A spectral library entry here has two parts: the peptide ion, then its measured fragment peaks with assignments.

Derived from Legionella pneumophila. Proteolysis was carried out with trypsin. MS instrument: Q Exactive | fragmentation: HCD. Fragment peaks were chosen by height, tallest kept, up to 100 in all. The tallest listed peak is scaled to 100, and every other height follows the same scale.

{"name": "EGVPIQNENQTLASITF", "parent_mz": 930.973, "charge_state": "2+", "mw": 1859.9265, "ions": [[267.134, 100.0, "y2"], [286.140, 34.7, "b3"], [215.139, 30.2, "int(TL)"], [187.071, 26.1, "b2"], [166.086, 22.3, "y1"], [254.150, 21.8, "int(GVP)"], [596.784, 20.6], [339.203, 19.3, "int(PIQ)"], [302.171, 18.9, "int(SIT)"], [1210.571, 17.5, "b11"], [624.335, 17.2, "b6"], [302.359, 17.0], [1192.560, 16.8, "b11-H2O"], [907.427, 14.8], [925.439, 14.5], [183.149, 13.9, "int(PI-CO)"], [373.208, 13.9, "int(TLAS)"], [605.789, 13.8], [496.277, 13.8, "b5"], [173.129, 13.2, "int(SI-CO)"], [582.289, 13.1, "int(PIQNE)"], [187.144, 12.9, "int(TL-CO)"], [201.124, 12.6, "int(SI)"], [1463.714, 12.6, "b14-H2O"], [355.198, 12.1, "a4"], [1178.581, 11.6], [824.390, 10.9], [653.326, 10.2], [510.760, 9.8], [120.081, 9.6, "imm(F)"], [211.144, 8.3, "int(PI)"], [240.134, 8.1], [249.124, 8.0, "y2-H2O"], [302.370, 7.7], [284.160, 7.4, "int(SIT-H2O)"], [696.332, 7.2, "int(PIQNEN)"], [463.222, 6.8], [1109.523, 6.5, "b10"], [478.266, 6.5, "b5-H2O"], [1038.524, 6.1], [1020.511, 6.1], [258.145, 6.0, "a3"], [807.363, 6.0], [1323.655, 5.9, "b12"], [450.271, 5.9], [867.421, 5.7, "b8"], [588.270, 5.6], [468.282, 5.5, "a5"], [453.246, 5.5, "int(PIQN)"], [705.865, 5.5], [449.240, 5.4, "y4-H2O"], [383.193, 5.2, "b4"], [243.109, 5.1, "int(QN)"], [981.466, 4.9, "b9"], [555.263, 4.8], [268.129, 4.8, "b3-H2O"], [454.217, 4.6], [397.208, 4.5], [272.161, 4.5, "int(LAS)"], [486.194, 4.4, "int(QNEN)"], [738.379, 4.4, "b7"], [890.400, 4.2], [365.182, 4.1, "b4-H2O"], [1175.536, 4.1], [221.129, 4.1], [587.243, 4.1], [849.411, 4.0, "b8-H2O"], [968.445, 4.0], [569.232, 3.8], [1109.565, 3.6], [169.061, 3.5, "b2-H2O"], [793.349, 3.5], [697.290, 3.4], [580.789, 3.3], [1091.514, 3.3, "b10-H2O"], [486.293, 3.2], [197.129, 3.2, "int(VP)"], [185.129, 3.2, "int(LA)"], [212.103, 3.0], [159.077, 3.0, "a2"], [519.765, 3.0], [597.226, 2.9], [840.387, 2.9], [326.146, 2.9], [811.359, 2.9], [1161.558, 2.8], [262.151, 2.8], [810.376, 2.7], [591.792, 2.7], [1092.496, 2.7, "b10-NH3"], [367.234, 2.7, "int(GVPI)"], [771.363, 2.6], [1394.690, 2.6, "b13"], [155.118, 2.6], [596.340, 2.6, "a6"], [682.317, 2.5], [1166.544, 2.5], [1196.594, 2.5], [700.326, 2.5], [362.207, 2.5, "y3-H2O"]]}
Confidence in the match: 99%

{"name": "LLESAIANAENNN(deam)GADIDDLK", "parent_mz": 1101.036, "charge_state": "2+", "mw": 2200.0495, "ions": [[279.134, 100.0], [514.287, 67.6, "b5"], [846.421, 65.5, "y8"], [227.175, 44.3, "b2"], [1574.695, 43.7, "y15"], [490.251, 43.0, "y4"], [496.277, 42.5, "b5-H2O"], [961.448, 37.9, "y9"], [199.181, 37.7, "a2"], [367.234, 34.3], [603.336, 33.9, "y5"], [383.193, 33.6], [401.203, 33.2, "int(LESA)"], [260.197, 31.2, "y2"], [336.155, 29.0], [1189.534, 28.7, "y11"], [358.161, 27.4], [1318.577, 26.6, "y12"], [486.292, 25.5, "a5"], [1503.657, 24.0, "y14"], [585.325, 23.3, "y5-H2O"], [718.363, 22.8, "y6"], [1389.614, 22.5, "y13"], [126.055, 22.5], [627.372, 22.3, "b6"], [138.055, 21.2], [356.218, 21.2, "b3"], [147.113, 20.6, "y1"], [376.171, 20.5], [155.082, 20.3], [375.224, 18.7, "y3"], [168.066, 18.6], [1075.491, 18.6, "y10"], [254.150, 18.1, "int(SAI-H2O)"], [272.161, 17.9, "int(SAI)"], [385.244, 17.6], [243.134, 17.0, "int(LE)"], [288.119, 16.0, "int(ESA)"], [567.314, 15.1], [789.400, 14.2, "y7"], [270.109, 14.1, "int(ESA-H2O)"], [330.166, 13.8, "int(LES)"], [469.266, 13.2], [246.097, 13.2], [715.315, 13.2], [355.197, 11.9], [423.188, 11.7], [883.490, 11.5, "b9"], [698.409, 11.2, "b7"], [316.150, 11.1], [472.240, 11.0, "y4-H2O"], [1687.776, 11.0, "y16"], [438.271, 10.9], [298.213, 10.8], [312.156, 10.8, "int(LES-H2O)"], [120.081, 10.7], [129.102, 10.7, "y1-H2O"], [599.377, 10.7, "a6"], [609.361, 10.6, "b6-H2O"], [443.250, 9.9, "b4"], [673.303, 9.7], [454.230, 9.0], [494.225, 8.9], [127.087, 8.9], [325.187, 8.5], [130.086, 8.5, "y1-NH3"], [373.208, 8.3], [1557.669, 8.0, "y15-NH3"], [480.319, 7.9], [334.161, 7.9], [1301.557, 7.5, "y12-NH3"], [136.076, 7.4], [185.129, 7.4, "int(AI)"], [1486.631, 7.4, "y14-NH3"], [302.369, 7.2], [498.329, 7.1], [343.197, 7.0, "int(SAIA)"], [425.239, 6.9, "b4-H2O"], [299.171, 6.9, "int(IAN)"], [693.310, 6.5], [1300.565, 6.4, "y12-H2O"], [253.191, 6.3], [302.358, 6.3], [468.282, 6.3], [242.114, 6.1], [582.350, 6.0], [382.234, 6.0], [680.400, 6.0, "b7-H2O"], [110.060, 5.8], [456.282, 5.7], [1172.510, 5.7, "y11-NH3"], [314.171, 5.5], [228.087, 5.5], [476.214, 5.4], [540.302, 5.1], [108.045, 5.0], [199.071, 4.9, "int(ES-H2O)"], [943.435, 4.9, "y9-H2O"], [217.082, 4.8, "int(ES)"], [564.339, 4.7]]}
Confidence in the match: 98%

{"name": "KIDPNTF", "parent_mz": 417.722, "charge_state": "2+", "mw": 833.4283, "ions": [[120.081, 100.0, "imm(F)"], [166.086, 84.4, "y1"], [428.287, 83.7], [136.076, 79.2], [357.213, 65.2, "b3"], [249.160, 64.5], [720.393, 60.5], [129.102, 60.0], [539.319, 37.3], [568.309, 33.5, "b5"], [218.150, 28.1], [557.330, 25.8], [340.187, 21.8, "b3-NH3"], [212.103, 21.3], [249.123, 21.2, "y2-H2O"], [267.134, 19.7, "y2"], [282.181, 16.9], [460.220, 15.0, "y4-H2O"], [313.151, 14.4, "int(PNT)"], [277.155, 13.9], [211.144, 13.8], [213.584, 13.3], [551.283, 13.2, "b5-NH3"], [293.113, 12.8], [669.357, 12.6, "b6"], [302.361, 12.5], [147.113, 12.5], [294.181, 12.5], [461.203, 12.0, "y4-NH3"], [339.203, 11.7, "b3-H2O"], [252.134, 11.1], [199.108, 10.2], [183.149, 10.0], [327.130, 9.7, "int(DPN)"], [454.266, 9.6, "b4"], [651.346, 9.0, "b6-H2O"], [363.166, 8.4, "y3-H2O"], [331.234, 8.3], [242.186, 7.8, "b2"], [472.289, 7.6], [101.108, 7.3, "a1"], [110.072, 7.0], [183.102, 6.8], [185.165, 6.6], [329.218, 6.5, "a3"], [197.165, 6.3], [574.286, 6.1], [203.118, 6.1], [322.176, 6.1], [207.113, 5.8], [200.139, 5.5], [641.362, 5.4, "a6"], [192.102, 5.3], [213.087, 5.2], [130.086, 5.2], [428.177, 5.0, "int(DPNT)"], [772.411, 4.9], [214.191, 4.9, "a2"], [367.161, 4.8], [408.716, 4.8, "prec-H2O^2"], [230.113, 4.7], [471.293, 4.7], [175.119, 4.7], [410.276, 4.6], [303.666, 4.6], [265.118, 4.5], [478.230, 4.4, "y4"], [411.223, 4.4], [267.145, 4.3], [295.140, 4.3, "int(PNT-H2O)"], [146.060, 4.1], [197.128, 4.1], [203.139, 4.0], [224.176, 4.0, "b2-H2O"], [390.166, 3.9], [216.098, 3.8], [279.134, 3.8], [410.167, 3.7], [364.150, 3.5, "y3-NH3"], [107.050, 3.5], [143.118, 3.4], [576.230, 3.4, "y5-NH3"], [312.179, 3.4], [484.769, 3.3], [138.055, 3.3], [213.160, 3.3], [393.213, 3.3], [203.103, 3.3], [201.123, 3.3], [185.092, 3.2], [221.128, 3.2], [557.236, 3.2], [296.124, 3.1], [289.668, 3.1], [652.328, 3.0, "b6-NH3"], [268.130, 3.0], [198.124, 2.9], [385.713, 2.0], [609.347, 2.0], [608.340, 2.0]]}
Confidence in the match: 98%

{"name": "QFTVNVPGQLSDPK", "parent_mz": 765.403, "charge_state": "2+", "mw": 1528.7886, "ions": [[841.442, 100.0, "y8"], [598.283, 82.2, "int(PGQLSD)"], [244.166, 56.5, "y2"], [248.139, 26.3, "a2"], [1054.553, 24.0, "y10"], [276.134, 21.0, "b2"], [360.155, 17.3, "b3-NH3"], [129.102, 15.3, "y1-H2O"], [359.171, 15.2, "b3-H2O"], [672.333, 14.6, "b6-NH3"], [940.510, 14.0, "y9"], [231.113, 13.7], [671.352, 13.3, "b6-H2O"], [377.182, 12.7, "b3"], [1268.627, 12.6, "b12-H2O"], [221.092, 12.3], [212.950, 12.1], [459.224, 11.9, "b4-NH3"], [315.166, 10.3, "int(TVN)"], [413.218, 10.1], [1254.670, 10.1, "y12"], [441.213, 9.7], [431.229, 9.2], [120.081, 9.1, "imm(F)"], [283.140, 8.5, "int(PGQ)"], [214.119, 8.1, "int(VN)"], [302.360, 7.9], [580.273, 7.9], [572.284, 7.6, "b5-H2O"], [396.224, 7.6, "int(PGQL)"], [226.155, 7.3, "y2-H2O"], [1153.622, 7.2, "y11"], [756.397, 7.1, "prec-H2O^2"], [258.124, 7.0, "b2-H2O"], [173.129, 6.7, "int(TV-CO)"], [322.140, 6.6], [925.489, 6.3], [186.124, 6.1, "int(VN-CO)"], [458.240, 6.1, "b4-H2O"], [573.265, 5.9, "b5-NH3"], [101.071, 5.8, "a1"], [744.391, 5.8, "y7"], [230.129, 5.7], [147.113, 5.7, "y1"], [259.108, 5.5, "b2-NH3"], [446.224, 5.4, "y4"], [697.352, 5.4], [559.309, 5.3, "y5"], [811.395, 4.8], [201.123, 4.6, "int(TV)"], [787.429, 4.5], [226.119, 4.4], [175.087, 4.3], [342.145, 4.1], [555.257, 3.5], [440.230, 3.5], [581.257, 3.4], [297.156, 3.4, "int(TVN-H2O)"], [654.325, 3.3], [187.144, 3.3], [1289.639, 3.3], [136.076, 3.3], [302.371, 3.3], [1011.510, 3.2], [342.177, 3.2], [823.432, 3.2, "y8-H2O"], [606.288, 2.8], [1037.526, 2.8, "y10-NH3"], [427.182, 2.8], [215.139, 2.7], [527.262, 2.7], [368.230, 2.6], [590.293, 2.5, "b5"], [242.186, 2.4], [315.145, 2.4], [313.187, 2.3, "int(VNV)"], [414.235, 2.3, "int(TVNV)"], [198.087, 2.2], [199.181, 2.2], [359.192, 2.2, "y3"], [430.245, 2.2], [483.257, 2.2, "int(PGQLS)"], [689.362, 2.2, "b6"], [910.463, 2.1], [102.055, 2.1], [528.245, 2.0], [293.113, 1.9], [643.356, 1.9], [115.087, 1.9], [212.957, 1.5], [169.134, 1.2, "int(VP-CO)"], [900.517, 1.2], [197.129, 1.2, "int(VP)"], [228.134, 1.2], [292.129, 1.2], [379.198, 1.2], [386.240, 1.2], [312.155, 1.2], [448.256, 1.2], [110.072, 1.2]]}
Confidence in the match: 99%

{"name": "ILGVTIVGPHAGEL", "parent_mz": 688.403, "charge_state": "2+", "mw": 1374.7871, "ions": [[199.181, 100.0, "a2"], [284.197, 68.6, "b3"], [227.175, 65.6, "b2"], [993.537, 54.5, "y10"], [680.337, 47.9, "y7"], [779.405, 47.6, "y8"], [1149.628, 46.7, "y12"], [120.081, 38.2], [623.315, 26.3, "y6"], [355.270, 26.1, "a4"], [129.102, 22.4], [353.218, 18.9], [892.489, 18.8, "y9"], [215.139, 15.6, "int(TI)"], [466.303, 15.3, "b5-H2O"], [526.262, 15.0, "y5"], [136.076, 14.4], [214.546, 14.2], [371.229, 13.8, "int(LGVT)"], [187.144, 13.5, "int(TI-CO)"], [302.366, 13.1], [549.242, 11.9], [110.072, 11.4, "imm(H)"], [1118.639, 10.1], [367.234, 10.0, "int(IVGP)"], [857.528, 9.8], [175.119, 9.6], [444.293, 9.4], [484.313, 9.2, "b5"], [331.209, 9.1], [235.119, 8.8, "int(PH)"], [270.181, 8.7, "int(LGV)"], [971.569, 8.7], [462.246, 8.6], [832.469, 8.5], [429.270, 8.3], [676.378, 8.3], [648.312, 8.3], [856.528, 7.9], [1262.713, 7.7, "y13"], [363.177, 7.5, "int(GPHA)"], [670.462, 7.5], [862.442, 7.4], [267.134, 7.3], [292.140, 7.3, "int(GPH)"], [258.145, 7.0, "int(GVT)"], [166.087, 7.0], [557.377, 6.9], [101.071, 6.8], [171.113, 6.7, "int(LG)"], [253.130, 6.6], [200.103, 6.5], [182.081, 6.4], [258.109, 6.4, "int(AGE)"], [263.139, 6.3], [240.098, 6.0, "int(AGE-H2O)"], [197.128, 6.0, "int(TI-H2O)"], [579.387, 5.8, "b6-H2O"], [1018.533, 5.8], [243.134, 5.6, "y2-H2O"], [211.144, 5.6], [383.265, 5.6, "b4"], [209.103, 5.6, "int(HA)"], [188.071, 5.6], [480.318, 5.5], [546.780, 5.3], [233.165, 5.1], [1092.606, 4.9, "y11"], [102.055, 4.9, "imm(E)"], [230.114, 4.8], [590.297, 4.8], [212.103, 4.6], [228.134, 4.6], [143.118, 4.5, "int(LG-CO)"], [597.398, 4.4, "b6"], [391.209, 4.4, "int(VGPH)"], [679.368, 4.4], [975.524, 4.3, "y10-H2O"], [452.287, 4.3], [605.341, 4.3], [1131.615, 4.2, "y12-H2O"], [201.123, 4.2, "int(VT)"], [187.108, 4.2], [229.118, 4.1], [314.208, 4.1, "int(VTI)"], [456.317, 4.0, "a5"], [183.149, 4.0], [123.081, 3.9], [790.394, 3.9], [199.108, 3.9], [132.102, 3.9, "y1"], [159.092, 3.8], [310.213, 3.8], [662.326, 3.7, "y7-H2O"], [254.150, 3.7, "int(VGP)"], [804.474, 3.7], [213.087, 3.7], [116.071, 3.7], [240.135, 3.6, "int(GVT-H2O)"], [169.086, 3.6]]}
Confidence in the match: 99%

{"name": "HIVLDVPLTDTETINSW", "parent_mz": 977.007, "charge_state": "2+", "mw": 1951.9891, "ions": [[677.399, 100.0, "b6"], [578.330, 45.1, "b5"], [251.150, 42.2, "b2"], [292.129, 39.1, "y2"], [202.082, 35.7, "int(NS)"], [205.097, 27.6, "y1"], [223.155, 24.8, "a2"], [159.092, 22.0, "imm(W)"], [388.162, 19.7, "y3-H2O"], [564.314, 19.1], [350.219, 18.9, "b3"], [389.146, 18.7, "y3-NH3"], [406.172, 18.5, "y3"], [302.367, 18.4], [649.404, 17.6, "a6"], [740.346, 17.6], [887.535, 17.4, "b8"], [110.072, 17.2, "imm(H)"], [188.071, 16.8], [332.208, 15.0, "b3-H2O"], [199.144, 14.1], [427.219, 14.0, "int(PLTD)"], [1416.740, 12.3, "b13-H2O"], [215.139, 12.1, "int(LT)"], [463.303, 11.1, "b4"], [242.150, 10.6], [1111.564, 10.1], [574.284, 10.0], [174.088, 9.5, "int(NS-CO)"], [187.144, 9.2, "int(LT-CO)"], [228.134, 9.1, "int(IN)"], [1547.834, 9.1, "b14"], [120.081, 8.7], [1333.700, 8.7, "b12"], [1103.610, 8.6, "b10"], [988.583, 8.4, "b9"], [657.311, 8.2, "int(PLTDTE)"], [343.140, 8.0], [758.356, 7.9], [171.149, 7.8], [1276.608, 7.3, "y11"], [1010.515, 7.1], [853.430, 7.0], [314.135, 7.0], [560.320, 6.9, "b5-H2O"], [329.182, 6.8, "int(TIN)"], [130.065, 6.8], [429.162, 6.6], [1072.519, 6.4], [263.139, 6.4], [409.209, 6.3], [274.119, 6.2, "y2-H2O"], [302.357, 6.1], [1529.827, 6.0, "b14-H2O"], [530.208, 6.0], [985.482, 5.9], [585.351, 5.9], [709.374, 5.9], [213.160, 5.9, "int(IV)"], [315.166, 5.8, "int(INS)"], [213.087, 5.6], [1435.749, 5.6, "b13 M+1"], [1434.750, 5.5, "b13"], [584.348, 5.4], [603.334, 5.2], [542.246, 5.1], [157.061, 5.0], [294.181, 5.0], [185.165, 4.9, "int(IV-CO)"], [659.388, 4.9, "b6-H2O"], [643.294, 4.8], [214.155, 4.6], [639.299, 4.5], [371.135, 4.5], [129.102, 4.5], [136.076, 4.4], [1259.588, 4.3, "y11-NH3"], [723.368, 4.2], [465.246, 4.2], [416.214, 4.1, "int(TINS)"], [722.335, 4.0], [1541.754, 4.0], [1353.690, 4.0], [300.119, 3.9], [1224.645, 3.9], [510.256, 3.9], [1204.655, 3.8, "b11"], [1661.875, 3.8, "b15"], [102.055, 3.7, "imm(E)"], [699.868, 3.6], [444.271, 3.6, "b8^2"], [1241.528, 3.5], [1076.566, 3.5], [1252.581, 3.4], [658.348, 3.4, "b12-H2O^2"], [201.123, 3.4], [197.129, 3.4, "int(VP)"], [718.381, 3.4], [447.172, 3.4, "int(TDTE)"], [261.156, 3.4]]}
Confidence in the match: 99%